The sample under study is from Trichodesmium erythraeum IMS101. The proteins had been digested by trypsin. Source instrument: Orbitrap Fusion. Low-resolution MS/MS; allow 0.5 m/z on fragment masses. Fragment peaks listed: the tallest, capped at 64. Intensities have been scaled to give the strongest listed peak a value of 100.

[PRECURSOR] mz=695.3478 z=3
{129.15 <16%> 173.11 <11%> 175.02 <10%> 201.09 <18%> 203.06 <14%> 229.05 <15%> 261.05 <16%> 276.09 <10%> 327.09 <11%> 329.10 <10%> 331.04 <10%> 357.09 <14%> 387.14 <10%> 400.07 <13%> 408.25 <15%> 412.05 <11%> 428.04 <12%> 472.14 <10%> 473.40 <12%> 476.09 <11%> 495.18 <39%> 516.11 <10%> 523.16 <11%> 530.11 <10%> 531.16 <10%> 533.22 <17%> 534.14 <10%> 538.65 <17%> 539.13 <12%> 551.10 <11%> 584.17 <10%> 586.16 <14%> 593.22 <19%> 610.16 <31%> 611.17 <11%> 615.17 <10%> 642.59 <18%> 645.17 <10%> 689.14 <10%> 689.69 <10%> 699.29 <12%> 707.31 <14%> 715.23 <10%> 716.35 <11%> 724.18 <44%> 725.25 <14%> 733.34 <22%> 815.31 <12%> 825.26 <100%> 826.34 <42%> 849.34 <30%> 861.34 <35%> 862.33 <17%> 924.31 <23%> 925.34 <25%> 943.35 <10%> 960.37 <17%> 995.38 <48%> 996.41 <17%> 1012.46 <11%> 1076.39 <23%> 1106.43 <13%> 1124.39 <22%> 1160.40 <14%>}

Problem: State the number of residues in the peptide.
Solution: Length: 18 residues.

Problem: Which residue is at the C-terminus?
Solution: Residue: lysine (K).

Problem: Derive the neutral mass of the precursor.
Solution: By the relation M = (m/z − 1.00728) × 3, M is 2083.022 Da.

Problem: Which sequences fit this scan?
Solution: FKEQSLQVEAVTNDSFNK
Match confidence: 99%

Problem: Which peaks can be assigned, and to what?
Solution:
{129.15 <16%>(?) 173.11 <11%>(?) 175.02 <10%>(?) 201.09 <18%>(?) 203.06 <14%>(b3++) 229.05 <15%>(?) 261.05 <16%>(y2+) 276.09 <10%>(b2+) 327.09 <11%>(?) 329.10 <10%>(?) 331.04 <10%>(?) 357.09 <14%>(?) 387.14 <10%>(b3-H2O+) 400.07 <13%>(?) 408.25 <15%>(y3+) 412.05 <11%>(?) 428.04 <12%>(?) 472.14 <10%>(?) 473.40 <12%>(?) 476.09 <11%>(?) 495.18 <39%>(y4+) 516.11 <10%>(b4-NH3+) 523.16 <11%>(?) 530.11 <10%>(?) 531.16 <10%>(?) 533.22 <17%>(b4+) 534.14 <10%>(?) 538.65 <17%>(?) 539.13 <12%>(?) 551.10 <11%>(?) 584.17 <10%>(?) 586.16 <14%>(?) 593.22 <19%>(?) 610.16 <31%>(y5+) 611.17 <11%>(y5+ isotope) 615.17 <10%>(?) 642.59 <18%>(?) 645.17 <10%>(?) 689.14 <10%>(?) 689.69 <10%>(?) 699.29 <12%>(?) 707.31 <14%>(?) 715.23 <10%>(b6-H2O+) 716.35 <11%>(?) 724.18 <44%>(y6+) 725.25 <14%>(y6+ isotope) 733.34 <22%>(b6+) 815.31 <12%>(?) 825.26 <100%>(y7+) 826.34 <42%>(y7+ isotope) 849.34 <30%>(?) 861.34 <35%>(b7+) 862.33 <17%>(b7+ isotope) 924.31 <23%>(y8+) 925.34 <25%>(?) 943.35 <10%>(b8-NH3+) 960.37 <17%>(b8+) 995.38 <48%>(y9+) 996.41 <17%>(y9+ isotope) 1012.46 <11%>(?) 1076.39 <23%>(?) 1106.43 <13%>(y10-H2O+) 1124.39 <22%>(y10+) 1160.40 <14%>(b10+)}

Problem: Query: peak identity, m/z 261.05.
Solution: m/z 261.05 is due to y2+, that is, the last 2 residues (NK), charge 1+.

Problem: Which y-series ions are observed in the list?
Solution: y2, y3, y4, y5, y6, y7, y8, y9 and y10.